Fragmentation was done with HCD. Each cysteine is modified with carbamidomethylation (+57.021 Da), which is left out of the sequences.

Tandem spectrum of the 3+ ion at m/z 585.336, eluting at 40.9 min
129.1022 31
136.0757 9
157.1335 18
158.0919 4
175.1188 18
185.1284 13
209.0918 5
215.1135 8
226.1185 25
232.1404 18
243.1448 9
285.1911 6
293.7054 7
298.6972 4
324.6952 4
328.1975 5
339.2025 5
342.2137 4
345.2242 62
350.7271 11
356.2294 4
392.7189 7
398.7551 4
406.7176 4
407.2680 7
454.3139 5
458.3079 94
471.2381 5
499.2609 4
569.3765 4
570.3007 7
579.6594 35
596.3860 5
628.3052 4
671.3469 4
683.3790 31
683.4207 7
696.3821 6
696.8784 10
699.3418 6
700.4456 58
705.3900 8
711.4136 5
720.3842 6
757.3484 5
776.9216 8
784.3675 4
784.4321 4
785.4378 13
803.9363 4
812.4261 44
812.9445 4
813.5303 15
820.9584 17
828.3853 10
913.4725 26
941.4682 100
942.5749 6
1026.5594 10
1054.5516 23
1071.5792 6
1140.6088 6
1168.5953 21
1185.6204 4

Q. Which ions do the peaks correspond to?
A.
175.1188 y1
232.1404 y2
345.2242 y3
458.3079 y4
700.4456 y6
350.7271 y6^2
813.5303 y7
407.2680 y7^2
471.2381 b4
705.3900 b12^2
158.0919 y1-17
215.1135 y2-17
328.1975 y3-17
683.4207 y6-17
342.2137 y6-17^2
398.7551 y7-17^2
696.3821 b12-18^2
696.8784 b12-17^2
579.6594 precursor-17^3
356.2294 int. NLK

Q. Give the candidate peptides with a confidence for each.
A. [Acetyl]-SLDLDNLKLLELIGR (secure)